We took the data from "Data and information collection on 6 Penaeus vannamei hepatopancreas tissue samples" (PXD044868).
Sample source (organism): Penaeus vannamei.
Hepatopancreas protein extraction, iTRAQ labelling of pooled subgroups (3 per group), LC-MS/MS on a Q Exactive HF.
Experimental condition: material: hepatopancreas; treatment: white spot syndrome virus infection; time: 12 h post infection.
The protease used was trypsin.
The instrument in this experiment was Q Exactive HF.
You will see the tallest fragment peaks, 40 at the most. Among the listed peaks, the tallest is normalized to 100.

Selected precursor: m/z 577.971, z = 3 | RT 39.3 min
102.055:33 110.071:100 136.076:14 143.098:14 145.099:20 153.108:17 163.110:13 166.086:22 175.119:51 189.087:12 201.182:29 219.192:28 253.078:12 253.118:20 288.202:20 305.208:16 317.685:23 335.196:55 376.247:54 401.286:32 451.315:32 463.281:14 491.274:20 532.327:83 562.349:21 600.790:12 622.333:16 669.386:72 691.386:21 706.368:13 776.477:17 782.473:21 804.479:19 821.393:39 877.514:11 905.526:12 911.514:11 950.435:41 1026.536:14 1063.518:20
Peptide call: (itraq8)-ASNEDELHMILR
Match confidence: 0.99
Chemical formula: C66[13C]7H122N21[15N]O24S | Backbone bonds with an ion: 10 of 11 | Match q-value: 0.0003 | Source protein: Putative cysteine proteinase (C7M84_013855, A0A3R7QHX6) | Position in protein: 188-199 | Taxon: Penaeus vannamei | Order not fixed by the main ion series: N3-E4
Ion assignments:
175.12	y_1
288.20	y_2
401.29	y_3
532.33	y_4
669.39	y_5
335.20	y_5^2
782.47	y_6
911.51	y_7
1026.54	y_8
376.25	b_1
463.28	b_2
706.37	b_4
821.39	b_5
950.44	b_6
1063.52	b_7
600.79	b_8^2
102.06	imm. E
110.07	imm. H